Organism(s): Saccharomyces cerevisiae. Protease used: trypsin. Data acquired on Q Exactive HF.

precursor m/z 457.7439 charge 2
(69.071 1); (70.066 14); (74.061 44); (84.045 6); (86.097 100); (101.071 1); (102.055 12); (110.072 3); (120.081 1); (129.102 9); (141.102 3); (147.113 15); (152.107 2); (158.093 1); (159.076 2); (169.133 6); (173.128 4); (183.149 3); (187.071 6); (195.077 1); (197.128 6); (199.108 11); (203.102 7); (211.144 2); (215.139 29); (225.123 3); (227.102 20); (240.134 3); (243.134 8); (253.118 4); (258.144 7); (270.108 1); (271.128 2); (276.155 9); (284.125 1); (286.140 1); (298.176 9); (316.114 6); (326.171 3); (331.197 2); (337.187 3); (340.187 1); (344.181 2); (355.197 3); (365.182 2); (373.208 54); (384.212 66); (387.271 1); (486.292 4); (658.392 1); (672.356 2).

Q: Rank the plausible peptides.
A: LEGEIPEK (prob. 99%)

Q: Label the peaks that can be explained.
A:
ion	m/z
y1	147.11
y2	276.16
y3	373.21
y4	486.29
y6	672.36
b2	243.13
y1-H2O	129.10
y2-H2O	258.14
y3-H2O	355.20
b2-H2O	225.12
a2	215.14
int(EG-CO)	159.08
int(IP-CO)	183.15
int(EG)	187.07
int(PE-CO)	199.11
int(IP)	211.14
int(PE)	227.10
int(EGE)	316.11
int(EIP)	340.19
P immonium	70.07
E-H2O immonium	84.05
L/I immonium	86.10
E immonium	102.06

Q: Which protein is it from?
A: Glycerol-1-phosphate phosphohydrolase 1 (GPP1, P41277), residues 78 to 85.